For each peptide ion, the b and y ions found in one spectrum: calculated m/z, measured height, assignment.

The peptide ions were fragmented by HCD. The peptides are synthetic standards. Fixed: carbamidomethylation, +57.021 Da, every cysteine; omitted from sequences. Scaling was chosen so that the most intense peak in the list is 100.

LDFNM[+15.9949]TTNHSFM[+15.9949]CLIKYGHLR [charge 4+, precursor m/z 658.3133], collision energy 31
- (175.119 19%) (y1)
- (229.118 65%) (b2)
- (288.203 6%) (y2)
- (387.218 11%) (y9^3+)
- (387.224 11%) (y6^2+)
- (482.283 29%) (y4)
- (559.950 6%) (y13^3+)
- (580.324 11%) (y9^2+)
- (631.647 18%) (y15^3+)
- (645.347 53%) (y5)
- (665.329 25%) (y16^3+)
- (714.341 41%) (y17^3+)
- (727.376 20%) (y11^2+)
- (752.355 52%) (y18^3+)
- (770.892 20%) (y12^2+)
- (773.442 42%) (y6)
- (801.378 100%) (y19^3+)
- (819.378 22%) (b20^3+)
- (839.721 81%) (y20^3+)
- (886.526 19%) (y7)
- (896.443 17%) (y14^2+)
- (946.967 13%) (y15^2+)
- (997.490 17%) (y16^2+)

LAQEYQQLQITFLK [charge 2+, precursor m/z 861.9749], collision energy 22
- (147.113 16%) (y1)
- (185.128 8%) (b2)
- (260.197 21%) (y2)
- (313.187 30%) (b3)
- (407.265 34%) (y3)
- (442.230 37%) (b4)
- (508.313 66%) (y4)
- (559.832 2%) (y9^2+)
- (605.293 35%) (b5)
- (621.397 30%) (y5)
- (641.364 3%) (y10^2+)
- (705.885 3%) (y11^2+)
- (733.352 22%) (b6)
- (749.456 45%) (y6)
- (769.914 100%) (y12^2+)
- (805.433 19%) (y13^2+)
- (861.410 32%) (b7)
- (974.494 24%) (b8)
- (990.598 53%) (y8)
- (1102.553 23%) (b9)
- (1118.657 72%) (y9)
- (1215.637 34%) (b10)
- (1281.720 58%) (y10)
- (1316.684 16%) (b11)
- (1410.763 46%) (y11)
- (1463.753 5%) (b12)
- (1538.821 5%) (y12)
- (1576.837 9%) (b13)

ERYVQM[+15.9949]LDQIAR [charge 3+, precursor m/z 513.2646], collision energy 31
- (175.119 16%) (y1)
- (246.156 18%) (y2)
- (274.645 1%) (b4^2+)
- (286.151 5%) (b2)
- (301.666 2%) (y5^2+)
- (338.674 22%) (b5^2+)
- (359.240 22%) (y3)
- (412.192 20%) (b6^2+)
- (431.726 2%) (y7^2+)
- (449.214 8%) (b3)
- (468.734 2%) (b7^2+)
- (487.299 61%) (y4)
- (495.755 1%) (y8^2+)
- (526.247 1%) (b8^2+)
- (548.283 38%) (b4)
- (590.277 1%) (b9^2+)
- (602.326 100%) (y5)
- (676.341 52%) (b5)
- (682.337 1%) (b11^2+)
- (715.410 48%) (y6)
- (823.377 28%) (b6)
- (862.445 10%) (y7)
- (936.461 3%) (b7)
- (1051.488 3%) (b8)
- (1179.546 1%) (b9)

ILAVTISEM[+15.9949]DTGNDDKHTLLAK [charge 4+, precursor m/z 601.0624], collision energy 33
- (147.113 58%) (y1)
- (218.150 33%) (y2)
- (227.175 99%) (b2)
- (298.213 42%) (b3)
- (331.234 19%) (y3)
- (463.277 11%) (y8^2+)
- (498.329 13%) (b5)
- (525.587 14%) (y14^3+)
- (545.366 16%) (y5)
- (577.812 11%) (y10^2+)
- (606.323 36%) (y11^2+)
- (635.307 17%) (y17^3+)
- (656.846 51%) (y12^2+)
- (682.425 14%) (y6)
- (714.360 52%) (y13^2+)
- (752.379 18%) (b21^3+)
- (787.878 53%) (y14^2+)
- (852.399 30%) (y15^2+)
- (895.915 100%) (y16^2+)
- (952.457 27%) (y17^2+)
- (1002.981 41%) (y18^2+)

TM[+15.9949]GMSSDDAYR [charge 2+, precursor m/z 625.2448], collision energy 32
- (175.119 6%) (y1)
- (249.090 22%) (b2)
- (306.112 21%) (b3)
- (338.182 3%) (y2)
- (409.219 16%) (y3)
- (437.152 2%) (b4)
- (472.693 1%) (y8^2+)
- (524.246 15%) (y4)
- (574.721 3%) (y10^2+)
- (639.273 7%) (y5)
- (726.305 17%) (y6)
- (813.337 48%) (y7)
- (944.378 14%) (y8)
- (1001.399 100%) (y9)
- (1148.435 1%) (y10)

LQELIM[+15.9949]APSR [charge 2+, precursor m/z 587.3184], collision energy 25
- (175.119 1%) (y1)
- (242.150 74%) (b2)
- (262.151 1%) (y2)
- (289.142 1%) (y5^2+)
- (345.684 2%) (y6^2+)
- (359.204 15%) (y3)
- (371.193 35%) (b3)
- (402.226 1%) (y7^2+)
- (430.241 18%) (y4)
- (466.747 2%) (y8^2+)
- (484.277 17%) (b4)
- (530.776 13%) (y9^2+)
- (577.276 38%) (y5)
- (597.361 5%) (b5)
- (690.360 37%) (y6)
- (744.396 2%) (b6)
- (803.444 31%) (y7)
- (815.433 3%) (b7)
- (912.486 1%) (b8)
- (932.487 100%) (y8)
- (999.518 1%) (b9)
- (1060.546 2%) (y9)

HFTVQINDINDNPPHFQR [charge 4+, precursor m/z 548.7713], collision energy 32
- (175.119 21%) (y1)
- (285.135 39%) (b2)
- (294.156 5%) (y4^2+)
- (303.178 11%) (y2)
- (307.158 11%) (b5^2+)
- (342.682 5%) (y5^2+)
- (386.182 25%) (b3)
- (391.209 69%) (y6^2+)
- (448.230 13%) (y7^2+)
- (450.246 29%) (y3)
- (478.235 4%) (b8^2+)
- (485.251 50%) (b4)
- (505.744 5%) (y8^2+)
- (562.765 34%) (y9^2+)
- (587.305 10%) (y4)
- (613.309 88%) (b5)
- (619.307 14%) (y10^2+)
- (684.358 54%) (y5)
- (726.393 20%) (b6)
- (733.842 12%) (y12^2+)
- (754.860 5%) (b13^2+)
- (781.410 100%) (y6)
- (895.453 22%) (y7)
- (955.463 15%) (b8)
- (1010.480 13%) (y8)
- (1124.523 13%) (y9)

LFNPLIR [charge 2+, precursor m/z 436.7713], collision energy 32
- (175.119 15%) (y1)
- (249.674 10%) (y4^2+)
- (261.160 20%) (b2)
- (288.203 7%) (y2)
- (306.695 1%) (y5^2+)
- (375.203 2%) (b3)
- (401.287 5%) (y3)
- (472.255 1%) (b4)
- (498.340 83%) (y4)
- (585.340 1%) (b5)
- (612.383 100%) (y5)
- (759.451 32%) (y6)

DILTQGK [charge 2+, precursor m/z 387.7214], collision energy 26
- (147.113 1%) (y1)
- (204.134 10%) (y2)
- (229.118 21%) (b2)
- (273.666 1%) (y5^2+)
- (330.208 1%) (y6^2+)
- (332.193 12%) (y3)
- (342.202 1%) (b3)
- (433.241 34%) (y4)
- (546.325 100%) (y5)
- (659.409 1%) (y6)

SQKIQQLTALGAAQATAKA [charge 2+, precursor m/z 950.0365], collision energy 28
- (216.098 51%) (b2)
- (218.150 36%) (y2)
- (289.187 21%) (y3)
- (344.193 38%) (b3)
- (390.235 33%) (y4)
- (457.277 100%) (b4)
- (461.272 26%) (y5)
- (584.838 4%) (b11^2+)
- (585.336 38%) (b5)
- (589.330 18%) (y6)
- (620.356 4%) (b12^2+)
- (660.367 30%) (y7)
- (713.394 33%) (b6)
- (719.904 5%) (b14^2+)
- (731.405 15%) (y8)
- (755.423 11%) (b15^2+)
- (788.426 98%) (y9)
- (805.947 8%) (b16^2+)
- (826.478 41%) (b7)
- (841.465 7%) (b17^2+)
- (842.491 80%) (y17^2+)
- (901.510 56%) (y10)
- (905.513 15%) (b18^2+)
- (927.526 26%) (b8)
- (972.547 50%) (y11)
- (998.563 28%) (b9)
- (1073.595 86%) (y12)
- (1111.647 42%) (b10)
- (1168.668 9%) (b11)
- (1186.679 60%) (y13)
- (1239.706 12%) (b12)
- (1310.743 14%) (b13)
- (1314.738 48%) (y14)
- (1438.801 5%) (b14)
- (1442.796 60%) (y15)
- (1555.880 36%) (y16)
- (1610.886 6%) (b16)

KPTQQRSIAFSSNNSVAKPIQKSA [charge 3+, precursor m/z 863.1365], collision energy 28
- (226.155 44%) (b2)
- (305.182 86%) (y3)
- (433.241 33%) (y4)
- (505.791 32%) (b9^2+)
- (579.325 57%) (b10^2+)
- (622.841 41%) (b11^2+)
- (643.377 100%) (y6)
- (723.378 47%) (b13^2+)
- (771.472 33%) (y7)
- (780.400 55%) (b14^2+)
- (823.916 45%) (b15^2+)
- (873.450 73%) (b16^2+)
- (908.969 76%) (b17^2+)
- (973.016 66%) (b18^2+)
- (1028.610 26%) (y10)
- (1078.085 45%) (b20^2+)
- (1142.114 47%) (b21^2+)